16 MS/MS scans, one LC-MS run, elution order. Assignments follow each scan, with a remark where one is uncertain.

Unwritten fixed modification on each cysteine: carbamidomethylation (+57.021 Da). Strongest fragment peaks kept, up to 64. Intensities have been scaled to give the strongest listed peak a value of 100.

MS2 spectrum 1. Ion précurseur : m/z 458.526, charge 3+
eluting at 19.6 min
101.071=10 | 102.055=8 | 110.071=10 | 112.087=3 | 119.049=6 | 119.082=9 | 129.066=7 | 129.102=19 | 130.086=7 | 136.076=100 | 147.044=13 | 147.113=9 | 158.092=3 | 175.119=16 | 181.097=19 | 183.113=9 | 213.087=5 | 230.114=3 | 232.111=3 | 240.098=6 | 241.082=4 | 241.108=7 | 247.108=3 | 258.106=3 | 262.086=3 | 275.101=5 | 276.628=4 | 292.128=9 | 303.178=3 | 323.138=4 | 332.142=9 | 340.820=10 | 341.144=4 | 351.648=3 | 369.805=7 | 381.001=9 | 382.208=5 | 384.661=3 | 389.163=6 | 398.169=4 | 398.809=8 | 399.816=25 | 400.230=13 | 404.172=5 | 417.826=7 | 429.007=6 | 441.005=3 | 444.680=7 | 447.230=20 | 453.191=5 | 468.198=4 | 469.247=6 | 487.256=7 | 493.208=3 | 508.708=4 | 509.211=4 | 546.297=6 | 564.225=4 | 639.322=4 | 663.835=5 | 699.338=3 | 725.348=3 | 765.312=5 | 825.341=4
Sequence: YQEQGGEASPQR, carrying an aluminium ion in place of three protons (+23.958 Da) at an undetermined site
Reliability: probable
Explained peaks: Q immonium at 101.071, E immonium at 102.055, R-NH3 immonium at 112.087, Y immonium at 136.076, y1-NH3 at 158.092, y1 at 175.119, b2-NH3 at 275.101, b2 at 292.128, y2 at 303.178, y7^2 at 384.661, y3 at 400.230, y8-H2O^2 at 404.172, y9-H2O^2 at 468.198, y4-H2O at 469.247, y4 at 487.256, y8 at 825.341

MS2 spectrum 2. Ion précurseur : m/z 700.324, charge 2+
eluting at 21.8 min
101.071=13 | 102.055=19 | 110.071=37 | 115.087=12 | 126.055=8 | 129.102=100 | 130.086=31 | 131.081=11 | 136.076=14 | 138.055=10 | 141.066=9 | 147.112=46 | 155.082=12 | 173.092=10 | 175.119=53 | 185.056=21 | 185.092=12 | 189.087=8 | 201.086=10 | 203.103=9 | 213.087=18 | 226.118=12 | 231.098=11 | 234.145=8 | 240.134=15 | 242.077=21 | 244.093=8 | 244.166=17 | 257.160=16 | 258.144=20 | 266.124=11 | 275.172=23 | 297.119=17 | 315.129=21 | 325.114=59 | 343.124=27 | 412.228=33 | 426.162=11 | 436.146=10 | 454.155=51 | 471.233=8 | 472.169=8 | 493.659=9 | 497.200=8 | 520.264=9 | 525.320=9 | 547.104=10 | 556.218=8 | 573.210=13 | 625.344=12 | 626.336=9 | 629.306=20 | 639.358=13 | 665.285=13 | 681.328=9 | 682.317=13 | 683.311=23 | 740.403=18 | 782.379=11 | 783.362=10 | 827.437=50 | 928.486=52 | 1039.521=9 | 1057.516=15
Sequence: SD[Dehydrated]GTETSTNLHQK
Reliability: uncertain
Other candidates: S[Dehydrated]DGTETSTNLHQK - outside chance
Positional isomers that this scan does not fully resolve.
Explained peaks (first sequence): Q immonium at 101.071, E immonium at 102.055, H immonium at 110.071, y1-H2O at 129.102, y1-NH3 at 130.086, y1 at 147.112, b2 at 185.056, int(TS) at 189.087, int(TE-CO) at 203.103, int(TE-H2O) at 213.087, int(TE) at 231.098, b3 at 242.077, y2-H2O at 257.160, y2-NH3 at 258.144, int(HQ) at 266.124, y2 at 275.172, a4 at 315.129, b4-H2O at 325.114, b4 at 343.124, y3 at 412.228, b5-H2O at 454.155, b5 at 472.169, y9-H2O^2 at 520.264, y4 at 525.320, b6 at 573.210, y5 at 639.358, y6 at 740.403, y7 at 827.437, y8 at 928.486, y9-H2O at 1039.521, y9 at 1057.516

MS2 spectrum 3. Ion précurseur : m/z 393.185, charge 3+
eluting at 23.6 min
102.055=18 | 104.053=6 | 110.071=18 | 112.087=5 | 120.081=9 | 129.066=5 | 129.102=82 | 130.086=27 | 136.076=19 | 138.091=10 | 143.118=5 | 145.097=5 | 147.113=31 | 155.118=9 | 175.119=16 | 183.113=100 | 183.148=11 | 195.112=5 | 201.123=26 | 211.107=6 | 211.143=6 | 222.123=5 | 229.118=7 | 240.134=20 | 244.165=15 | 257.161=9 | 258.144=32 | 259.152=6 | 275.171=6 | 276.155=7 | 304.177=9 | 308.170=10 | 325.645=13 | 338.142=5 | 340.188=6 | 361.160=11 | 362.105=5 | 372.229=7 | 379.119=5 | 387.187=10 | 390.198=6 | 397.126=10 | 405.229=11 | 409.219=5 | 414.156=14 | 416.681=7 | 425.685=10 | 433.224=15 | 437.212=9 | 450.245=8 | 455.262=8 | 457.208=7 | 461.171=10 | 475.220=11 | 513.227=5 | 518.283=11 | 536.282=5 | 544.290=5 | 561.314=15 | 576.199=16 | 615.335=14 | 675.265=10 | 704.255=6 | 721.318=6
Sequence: EVVEAHVDQK, carrying an aluminium ion in place of three protons (+23.958 Da) at an undetermined site
Reliability: probable
Explained peaks: a1 at 102.055, H immonium at 110.071, y1-H2O at 129.102, y1-NH3 at 130.086, y2^2 at 138.091, y1 at 147.113, a2 at 201.123, b2-H2O at 211.107, b2 at 229.118, y2-H2O at 257.161, y2-NH3 at 258.144, y2 at 275.171, int(AHV) at 308.170, y5^2 at 325.645, y6^2 at 361.160, y3-NH3 at 397.126, y3 at 414.156, y7-H2O^2 at 416.681, y7^2 at 425.685, int(VEAH) at 437.212, y8^2 at 475.220, y4 at 513.227, y6 at 721.318

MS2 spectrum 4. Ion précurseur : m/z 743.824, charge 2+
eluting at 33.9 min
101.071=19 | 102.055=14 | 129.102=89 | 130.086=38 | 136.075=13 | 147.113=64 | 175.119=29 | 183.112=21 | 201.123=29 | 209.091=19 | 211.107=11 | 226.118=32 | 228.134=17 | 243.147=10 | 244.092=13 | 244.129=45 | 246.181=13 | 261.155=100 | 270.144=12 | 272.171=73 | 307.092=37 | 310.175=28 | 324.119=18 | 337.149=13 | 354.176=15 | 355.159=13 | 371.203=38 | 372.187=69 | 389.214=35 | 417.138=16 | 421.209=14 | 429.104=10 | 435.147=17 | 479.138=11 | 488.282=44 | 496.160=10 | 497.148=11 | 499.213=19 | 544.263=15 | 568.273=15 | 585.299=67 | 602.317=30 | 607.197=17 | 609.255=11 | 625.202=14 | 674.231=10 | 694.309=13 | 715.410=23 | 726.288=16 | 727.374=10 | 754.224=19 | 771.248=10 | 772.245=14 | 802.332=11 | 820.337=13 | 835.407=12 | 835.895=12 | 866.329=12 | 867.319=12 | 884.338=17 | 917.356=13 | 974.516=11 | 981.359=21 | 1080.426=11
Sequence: EVDEQM[Oxidation]LNVQNK with an aluminium ion in place of three protons (+23.958 Da); the site is not settled
Reliability: probable
Explained peaks: Q immonium at 101.071, a1 at 102.055, y1-H2O at 129.102, y1-NH3 at 130.086, y1 at 147.113, a2 at 201.123, b2-H2O at 211.107, int(LN) at 228.134, y2-H2O at 243.147, y2-NH3 at 244.129, y2 at 261.155, y3-H2O at 371.203, y3-NH3 at 372.187, y3 at 389.214, b4-H2O at 479.138, y4 at 488.282, int(VD[Cation:Al]EQ) at 496.160, b4 at 497.148, y5-NH3 at 585.299, y5 at 602.317, b5-H2O at 607.197, b5 at 625.202, y6 at 715.410, b6-H2O at 754.224, b6 at 772.245, b7-H2O at 867.319, b8-H2O at 981.359, b9-H2O at 1080.426

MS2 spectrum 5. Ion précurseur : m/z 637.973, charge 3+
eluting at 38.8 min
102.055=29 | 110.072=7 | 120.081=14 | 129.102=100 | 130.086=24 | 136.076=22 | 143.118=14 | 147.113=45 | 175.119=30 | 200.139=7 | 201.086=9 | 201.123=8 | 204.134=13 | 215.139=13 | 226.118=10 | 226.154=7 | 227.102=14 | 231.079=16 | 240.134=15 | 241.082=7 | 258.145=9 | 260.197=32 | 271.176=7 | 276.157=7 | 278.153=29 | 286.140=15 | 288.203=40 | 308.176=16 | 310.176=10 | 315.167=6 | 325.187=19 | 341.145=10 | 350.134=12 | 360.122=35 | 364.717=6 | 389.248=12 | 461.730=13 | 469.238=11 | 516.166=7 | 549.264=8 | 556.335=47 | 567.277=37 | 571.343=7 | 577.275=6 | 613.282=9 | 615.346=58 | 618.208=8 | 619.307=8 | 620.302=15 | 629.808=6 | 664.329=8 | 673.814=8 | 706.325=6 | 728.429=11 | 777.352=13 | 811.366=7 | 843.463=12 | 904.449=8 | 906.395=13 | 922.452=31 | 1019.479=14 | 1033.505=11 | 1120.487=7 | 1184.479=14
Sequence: ETKPE[Dehydrated]PM[Oxidation]EEDLPENKK
Reliability: favoured
Other candidates: ET[Dehydrated]KPEPM[Oxidation]EEDLPENKK - outside chance
Positional isomers that this scan does not fully resolve.
Explained peaks (first sequence): a1 at 102.055, y1-H2O at 129.102, y1-NH3 at 130.086, y1 at 147.113, y5^2 at 308.176, int(PEN) at 341.145, y6^2 at 364.717, y3 at 389.248, int(PENK) at 469.238, b5-H2O at 549.264, b5 at 567.277, y5 at 615.346, int(PM[Oxidation]EED) at 618.208, b6 at 664.329, y6 at 728.429, b7 at 811.366, y7 at 843.463, b10 at 1184.479

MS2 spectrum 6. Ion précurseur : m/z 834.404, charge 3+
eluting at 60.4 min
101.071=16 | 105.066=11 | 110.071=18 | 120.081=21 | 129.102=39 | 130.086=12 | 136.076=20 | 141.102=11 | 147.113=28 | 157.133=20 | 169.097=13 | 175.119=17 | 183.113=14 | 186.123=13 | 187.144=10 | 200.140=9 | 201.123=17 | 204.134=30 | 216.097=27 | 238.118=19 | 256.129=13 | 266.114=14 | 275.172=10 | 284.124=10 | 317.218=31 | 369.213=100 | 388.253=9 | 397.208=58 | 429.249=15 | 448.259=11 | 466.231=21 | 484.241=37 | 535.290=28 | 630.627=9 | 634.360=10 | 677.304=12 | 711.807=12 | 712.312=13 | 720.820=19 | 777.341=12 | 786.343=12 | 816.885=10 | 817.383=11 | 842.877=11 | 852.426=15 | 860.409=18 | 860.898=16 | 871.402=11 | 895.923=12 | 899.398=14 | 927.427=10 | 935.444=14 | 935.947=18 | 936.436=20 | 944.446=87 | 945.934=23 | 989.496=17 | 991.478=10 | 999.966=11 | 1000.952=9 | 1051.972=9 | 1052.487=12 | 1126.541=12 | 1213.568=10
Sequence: SIFGNNPGRM[Oxidation]SPGETASFNKTSGK selected as M+1
Reliability: favoured
Explained peaks: F immonium at 120.081, y1-H2O at 129.102, y1-NH3 at 130.086, y1 at 147.113, b2-H2O at 183.113, y2-H2O at 186.123, b2 at 201.123, y2 at 204.134, y6 at 634.360, b16^2 at 816.885, b16^2 13C at 817.383, y19^2 at 991.478

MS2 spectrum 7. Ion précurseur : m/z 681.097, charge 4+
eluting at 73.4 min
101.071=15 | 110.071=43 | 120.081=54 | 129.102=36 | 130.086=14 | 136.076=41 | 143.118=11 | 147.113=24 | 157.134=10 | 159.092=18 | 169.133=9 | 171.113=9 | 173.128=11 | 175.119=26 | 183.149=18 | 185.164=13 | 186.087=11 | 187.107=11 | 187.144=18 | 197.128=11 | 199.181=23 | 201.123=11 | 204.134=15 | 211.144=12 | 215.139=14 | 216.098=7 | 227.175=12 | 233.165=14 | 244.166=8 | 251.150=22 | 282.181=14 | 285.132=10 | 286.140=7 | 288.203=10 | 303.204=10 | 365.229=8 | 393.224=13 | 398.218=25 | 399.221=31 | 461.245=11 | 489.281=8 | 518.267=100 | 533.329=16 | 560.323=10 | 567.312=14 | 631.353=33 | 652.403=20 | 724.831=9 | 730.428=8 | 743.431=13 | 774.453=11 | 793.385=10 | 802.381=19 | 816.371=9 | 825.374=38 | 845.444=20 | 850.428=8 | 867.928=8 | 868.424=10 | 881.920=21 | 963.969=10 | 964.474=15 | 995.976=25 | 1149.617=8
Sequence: ATVTQM[Oxidation]EHHHLFSNILDVLGASQR selected as M+1
Reliability: probable
Explained peaks: Q immonium at 101.071, H immonium at 110.071, F immonium at 120.081, y1 at 175.119, int(GAS) at 216.098, a3 at 244.166, int(HLF) at 398.218, y4 at 461.245, y5 at 518.267, y6 at 631.353, b12^2 at 724.831, y7 at 730.428, b14-H2O^2 at 816.371, b14^2 at 825.374, y8 at 845.444, b15^2 at 881.920, b17^2 at 995.976

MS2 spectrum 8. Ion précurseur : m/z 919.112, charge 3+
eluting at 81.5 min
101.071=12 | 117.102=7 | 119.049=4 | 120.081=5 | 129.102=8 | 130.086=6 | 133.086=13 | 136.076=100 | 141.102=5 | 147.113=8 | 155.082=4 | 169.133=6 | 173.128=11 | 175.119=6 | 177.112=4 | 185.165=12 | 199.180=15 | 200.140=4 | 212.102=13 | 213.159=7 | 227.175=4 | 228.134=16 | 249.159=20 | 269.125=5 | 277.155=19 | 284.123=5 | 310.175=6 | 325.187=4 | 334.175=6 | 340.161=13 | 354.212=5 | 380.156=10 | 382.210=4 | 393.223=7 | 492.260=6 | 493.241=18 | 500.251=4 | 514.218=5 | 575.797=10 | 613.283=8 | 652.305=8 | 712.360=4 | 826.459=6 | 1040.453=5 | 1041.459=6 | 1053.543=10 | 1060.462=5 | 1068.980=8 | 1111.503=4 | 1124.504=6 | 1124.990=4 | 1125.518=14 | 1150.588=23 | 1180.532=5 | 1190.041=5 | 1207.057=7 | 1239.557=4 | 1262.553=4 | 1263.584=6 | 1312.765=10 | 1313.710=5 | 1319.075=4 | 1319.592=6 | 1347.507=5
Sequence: GAVLGHEVGYCIRFDDCTDQLATR selected as M+2
Reliability: outside chance
Other candidates: PNVTSKVSENLGSHGKEISESEHCK selected as M+2 - outside chance
The evidence is split between these peptides.
Explained peaks (first sequence): a2 at 101.071, F immonium at 120.081, Y immonium at 136.076, y1 at 175.119, a3 at 200.140, b3 at 228.134, b8^2 at 382.210, b10^2 at 492.260, b11-H2O at 1125.518, y20^2 at 1207.057, b22^2 at 1239.557, y21^2 at 1263.584

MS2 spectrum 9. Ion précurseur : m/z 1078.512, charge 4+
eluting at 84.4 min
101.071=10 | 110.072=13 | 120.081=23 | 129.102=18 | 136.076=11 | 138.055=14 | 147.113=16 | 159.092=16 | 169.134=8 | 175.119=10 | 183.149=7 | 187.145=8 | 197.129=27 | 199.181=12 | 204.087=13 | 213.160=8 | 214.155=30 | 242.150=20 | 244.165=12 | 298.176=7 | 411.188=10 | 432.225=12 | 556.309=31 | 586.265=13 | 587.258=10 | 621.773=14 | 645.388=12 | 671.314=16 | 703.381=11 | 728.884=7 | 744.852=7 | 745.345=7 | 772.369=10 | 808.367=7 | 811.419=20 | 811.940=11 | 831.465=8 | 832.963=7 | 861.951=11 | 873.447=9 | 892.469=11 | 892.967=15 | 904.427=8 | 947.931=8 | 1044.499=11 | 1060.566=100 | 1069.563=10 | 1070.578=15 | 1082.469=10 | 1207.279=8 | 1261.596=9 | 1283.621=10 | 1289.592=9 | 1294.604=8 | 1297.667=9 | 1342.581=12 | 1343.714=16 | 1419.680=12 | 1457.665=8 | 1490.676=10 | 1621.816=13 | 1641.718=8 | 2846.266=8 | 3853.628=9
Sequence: QIADFM[Oxidation]ASTSHAVFPTSSMNVSMMTPINDLHTADSLNLAK selected as M+1
Reliability: uncertain
Other candidates: QIADFMASTSHAVFPTSSMNVSMM[Oxidation]TPINDLHTADSLNLAK selected as M+1 - outside chance; QIADFMASTSHAVFPTSSMNVSM[Oxidation]MTPINDLHTADSLNLAK selected as M+1 - outside chance; QIADFM[Oxidation]ASTSHAVFPTSSMN[Deamidated]VSMMTPINDLHTADSLNLAK - outside chance
Explained peaks (first sequence): a1 at 101.071, H immonium at 110.072, F immonium at 120.081, y1-H2O at 129.102, y1 at 147.113, a2 at 214.155, b2 at 242.150, b4-NH3 at 411.188, y6 at 645.388, y15^2 at 811.419, y8 at 831.465, y16^2 at 861.951, b17^2 at 904.427, b18^2 at 947.931, y10 at 1069.563, y12 at 1297.667, y30^2 at 1621.816

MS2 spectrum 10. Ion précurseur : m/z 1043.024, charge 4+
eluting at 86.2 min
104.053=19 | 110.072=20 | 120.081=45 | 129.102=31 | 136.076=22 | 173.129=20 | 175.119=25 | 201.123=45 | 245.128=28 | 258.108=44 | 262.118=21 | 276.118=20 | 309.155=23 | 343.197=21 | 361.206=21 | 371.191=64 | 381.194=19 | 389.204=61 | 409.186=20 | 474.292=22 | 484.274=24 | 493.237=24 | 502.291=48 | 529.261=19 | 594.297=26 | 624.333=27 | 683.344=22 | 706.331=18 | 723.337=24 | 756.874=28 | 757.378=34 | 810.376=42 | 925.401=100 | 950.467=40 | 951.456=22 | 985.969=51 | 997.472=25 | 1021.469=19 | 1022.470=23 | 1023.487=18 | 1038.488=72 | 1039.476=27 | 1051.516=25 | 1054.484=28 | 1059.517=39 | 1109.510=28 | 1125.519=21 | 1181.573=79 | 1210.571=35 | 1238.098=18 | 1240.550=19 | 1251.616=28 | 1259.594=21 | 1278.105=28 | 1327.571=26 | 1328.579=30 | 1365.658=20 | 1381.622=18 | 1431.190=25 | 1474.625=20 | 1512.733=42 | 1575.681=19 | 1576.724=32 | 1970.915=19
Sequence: AALPSHVVTM[Oxidation]LDNFPTNLHPMSQLSAAVTALN[Deamidated]SESNFAR
Reliability: probable
Explained peaks: M immonium at 104.053, H immonium at 110.072, F immonium at 120.081, y1 at 175.119, int(LSAA) at 343.197, y5 at 594.297, b13^2 at 683.344, y6 at 723.337, b14^2 at 756.874, b14^2 13C at 757.378, y7 at 810.376, y8 at 925.401, y9-NH3 at 1021.469, y9-NH3 13C at 1022.470, y9 at 1038.488, y20-NH3^2 at 1039.476, y10 at 1109.510, y11 at 1210.571, b12 at 1251.616, b23^2 at 1259.594, b13 at 1365.658, b14 at 1512.733

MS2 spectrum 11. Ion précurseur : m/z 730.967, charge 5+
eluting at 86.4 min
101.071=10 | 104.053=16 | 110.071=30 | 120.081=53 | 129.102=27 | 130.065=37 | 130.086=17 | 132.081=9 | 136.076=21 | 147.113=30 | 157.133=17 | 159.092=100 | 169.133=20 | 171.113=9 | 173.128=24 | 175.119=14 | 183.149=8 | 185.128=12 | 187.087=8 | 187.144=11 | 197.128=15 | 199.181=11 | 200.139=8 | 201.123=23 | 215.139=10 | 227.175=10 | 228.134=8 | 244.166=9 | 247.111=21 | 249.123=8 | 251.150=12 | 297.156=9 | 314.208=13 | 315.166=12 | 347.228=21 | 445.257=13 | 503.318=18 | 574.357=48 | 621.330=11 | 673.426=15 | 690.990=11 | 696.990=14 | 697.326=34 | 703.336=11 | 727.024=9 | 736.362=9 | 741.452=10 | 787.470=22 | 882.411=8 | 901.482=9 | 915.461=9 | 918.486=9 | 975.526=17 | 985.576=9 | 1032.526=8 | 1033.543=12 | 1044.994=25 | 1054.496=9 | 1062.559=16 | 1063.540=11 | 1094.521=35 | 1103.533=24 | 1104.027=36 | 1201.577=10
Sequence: LGVHPLSCHGWVLGEHGD[Dehydrated]SSVPVWSGMNVAGVSLK
Reliability: outside chance
Other candidates: LGVHPLSCHGWVLGEHGDS[Dehydrated]SVPVWSGMNVAGVSLK - outside chance; LGVHPLSCHGWVLGEHGDSS[Dehydrated]VPVWSGMNVAGVSLK - outside chance; LGVHPLS[Dehydrated]CHGWVLGEHGDSSVPVWSGMNVAGVSLK - outside chance
Positional isomers that this scan does not fully resolve.
Explained peaks (first sequence): M immonium at 104.053, H immonium at 110.071, y1-H2O at 129.102, y1-NH3 at 130.086, y1 at 147.113, W immonium at 159.092, b2 at 171.113, y4-NH3^2 at 215.139, int(VAG) at 228.134, int(AGVS) at 315.166, y3 at 347.228, y5 at 503.318, y6 at 574.357, y7 at 673.426, b20^3 at 703.336, b21^3 at 736.362, y8 at 787.470, y9-NH3 at 901.482, y10 at 975.526, b20^2 at 1054.496, y11 at 1062.559, b21^2 at 1104.027

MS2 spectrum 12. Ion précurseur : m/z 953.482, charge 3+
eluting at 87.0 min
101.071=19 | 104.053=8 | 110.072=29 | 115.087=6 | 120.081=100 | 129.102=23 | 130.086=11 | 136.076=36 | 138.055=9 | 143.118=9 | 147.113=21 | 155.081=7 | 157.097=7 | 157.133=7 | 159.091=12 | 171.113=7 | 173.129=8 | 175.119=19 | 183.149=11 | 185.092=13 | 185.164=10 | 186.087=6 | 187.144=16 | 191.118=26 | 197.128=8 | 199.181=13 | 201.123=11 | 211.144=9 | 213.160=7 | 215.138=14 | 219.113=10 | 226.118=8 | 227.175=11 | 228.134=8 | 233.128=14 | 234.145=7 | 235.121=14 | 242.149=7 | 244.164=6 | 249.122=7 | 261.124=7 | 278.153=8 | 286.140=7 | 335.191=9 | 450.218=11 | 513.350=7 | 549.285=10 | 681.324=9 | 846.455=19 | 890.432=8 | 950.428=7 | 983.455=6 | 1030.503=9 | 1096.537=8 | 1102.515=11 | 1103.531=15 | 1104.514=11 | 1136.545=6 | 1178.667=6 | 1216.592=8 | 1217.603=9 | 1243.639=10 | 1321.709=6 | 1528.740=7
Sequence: AFPYGNVAFPHLPGSAPSW[Oxidation]PSLVDTSK
Reliability: outside chance
Other candidates: AFPYGNVAFPHLP[Oxidation]GSAPSWPSLVDTSK - outside chance; AFP[Oxidation]YGNVAFPHLPGSAPSWPSLVDTSK - outside chance
Positional isomers that this scan does not fully resolve.
Explained peaks (first sequence): H immonium at 110.072, F immonium at 120.081, y1-H2O at 129.102, y1-NH3 at 130.086, Y immonium at 136.076, int(VA-CO) at 143.118, y1 at 147.113, int(PG) at 155.081, int(PS-CO) at 157.097, int(VA) at 171.113, int(SL-CO) at 173.129, int(LP-CO) at 183.149, int(PS) at 185.092, int(LV-CO) at 185.164, a2 at 191.118, int(SL) at 201.123, int(LP) at 211.144, int(LV) at 213.160, b2 at 219.113, int(PY-CO) at 233.128, y2 at 234.145, int(PY) at 261.124, y3 at 335.191, y4 at 450.218, y5 at 549.285, y8 at 846.455

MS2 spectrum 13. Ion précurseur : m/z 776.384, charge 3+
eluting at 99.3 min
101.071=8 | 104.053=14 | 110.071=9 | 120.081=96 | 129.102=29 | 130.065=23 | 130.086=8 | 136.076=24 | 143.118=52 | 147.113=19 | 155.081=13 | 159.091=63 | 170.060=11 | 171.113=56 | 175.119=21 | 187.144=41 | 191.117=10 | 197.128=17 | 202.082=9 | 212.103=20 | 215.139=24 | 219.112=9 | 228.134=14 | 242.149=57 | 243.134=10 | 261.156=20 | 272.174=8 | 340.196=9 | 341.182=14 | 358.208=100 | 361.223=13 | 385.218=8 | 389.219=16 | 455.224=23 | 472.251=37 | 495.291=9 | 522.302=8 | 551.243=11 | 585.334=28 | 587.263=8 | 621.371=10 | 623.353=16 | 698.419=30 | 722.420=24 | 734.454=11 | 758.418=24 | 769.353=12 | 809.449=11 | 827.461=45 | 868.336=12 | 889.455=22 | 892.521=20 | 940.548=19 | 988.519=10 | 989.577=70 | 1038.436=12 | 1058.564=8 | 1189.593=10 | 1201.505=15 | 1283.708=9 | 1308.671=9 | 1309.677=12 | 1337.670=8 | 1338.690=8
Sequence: GLAFIQDPDGYWIEILNPNK and an aluminium ion in place of three protons (+23.958 Da), position not fixed by the fragments
Reliability: probable
Explained peaks: Q immonium at 101.071, F immonium at 120.081, y1-H2O at 129.102, y1-NH3 at 130.086, Y immonium at 136.076, a2 at 143.118, y1 at 147.113, W immonium at 159.091, b2 at 171.113, int(AF-CO) at 191.117, int(NP) at 212.103, int(IE-CO) at 215.139, int(AF) at 219.112, int(LN) at 228.134, b3 at 242.149, int(IE) at 243.134, y2 at 261.156, y3-H2O at 340.196, y3-NH3 at 341.182, y3 at 358.208, a4 at 361.223, b4 at 389.219, y4-NH3 at 455.224, y4 at 472.251, y5 at 585.334, y6 at 698.419, y7-H2O at 809.449, y7 at 827.461, y8 at 940.548, b10 at 1038.436, b11 at 1201.505

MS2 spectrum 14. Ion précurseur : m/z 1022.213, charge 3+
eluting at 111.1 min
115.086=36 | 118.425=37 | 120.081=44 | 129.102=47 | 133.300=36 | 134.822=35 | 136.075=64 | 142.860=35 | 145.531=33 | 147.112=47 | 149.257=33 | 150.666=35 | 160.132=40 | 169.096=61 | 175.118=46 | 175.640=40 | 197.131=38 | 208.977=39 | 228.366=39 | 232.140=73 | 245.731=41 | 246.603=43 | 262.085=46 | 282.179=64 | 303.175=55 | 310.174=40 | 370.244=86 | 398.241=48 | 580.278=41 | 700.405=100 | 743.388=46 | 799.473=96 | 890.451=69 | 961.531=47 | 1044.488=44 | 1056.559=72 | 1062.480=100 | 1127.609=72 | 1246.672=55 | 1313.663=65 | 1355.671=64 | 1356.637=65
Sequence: HPALPAM[Oxidation]VNDPPVPALLWAQEVGQVLAGR selected as M+2
Reliability: probable
Explained peaks: y1 at 175.118, y2 at 232.140, int(PAL) at 282.179, y3 at 303.175, b11^2 at 580.278, y7 at 700.405, y8 at 799.473, b10-H2O at 1044.488, y11 at 1127.609, b13 at 1355.671

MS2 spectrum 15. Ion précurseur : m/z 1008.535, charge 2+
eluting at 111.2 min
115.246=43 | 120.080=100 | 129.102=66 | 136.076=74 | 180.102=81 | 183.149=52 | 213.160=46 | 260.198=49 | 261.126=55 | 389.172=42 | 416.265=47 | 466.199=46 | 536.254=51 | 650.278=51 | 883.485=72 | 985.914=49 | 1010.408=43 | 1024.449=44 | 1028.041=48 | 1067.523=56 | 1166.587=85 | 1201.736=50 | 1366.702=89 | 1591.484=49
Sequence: IM[Oxidation]QFLSIVNTMFATINR selected as M+1
Reliability: probable
Explained peaks: F immonium at 120.080, b2 at 261.126, b4 at 536.254, y9 at 1067.523, y10 at 1166.587, y12 at 1366.702

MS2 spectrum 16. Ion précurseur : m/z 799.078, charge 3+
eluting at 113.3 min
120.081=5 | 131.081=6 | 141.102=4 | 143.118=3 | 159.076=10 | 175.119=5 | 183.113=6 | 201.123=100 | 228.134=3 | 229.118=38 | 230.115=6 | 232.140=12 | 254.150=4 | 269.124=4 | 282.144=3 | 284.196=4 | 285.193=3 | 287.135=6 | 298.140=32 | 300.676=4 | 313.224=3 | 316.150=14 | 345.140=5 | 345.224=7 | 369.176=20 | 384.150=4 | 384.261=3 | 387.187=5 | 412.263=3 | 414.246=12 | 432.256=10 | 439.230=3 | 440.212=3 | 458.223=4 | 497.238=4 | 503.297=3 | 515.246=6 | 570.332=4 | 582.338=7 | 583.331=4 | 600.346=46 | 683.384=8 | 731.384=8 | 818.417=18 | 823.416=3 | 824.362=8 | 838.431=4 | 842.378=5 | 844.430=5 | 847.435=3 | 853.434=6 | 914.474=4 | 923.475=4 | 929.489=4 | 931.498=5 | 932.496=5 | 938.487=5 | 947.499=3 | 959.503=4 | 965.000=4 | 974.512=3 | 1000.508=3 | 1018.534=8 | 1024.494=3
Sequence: unassigned

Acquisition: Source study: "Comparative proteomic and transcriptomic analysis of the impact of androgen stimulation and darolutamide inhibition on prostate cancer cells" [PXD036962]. Biological source: Homo sapiens. Androgen-sensitive VCaP prostate cancer cells were stimulated with the synthetic androgen R1881 and treated with the AR antagonist darolutamide, and profiled by label-free proteomics at two time points. The study compares protein responses with transcript responses to androgen stimulation and AR inhibition. Recorded for this sample: strain: VCaP; material: prostate cancer cell line. Proteolysis: trypsin. Instrument and fragmentation method: Q Exactive Plus, HCD.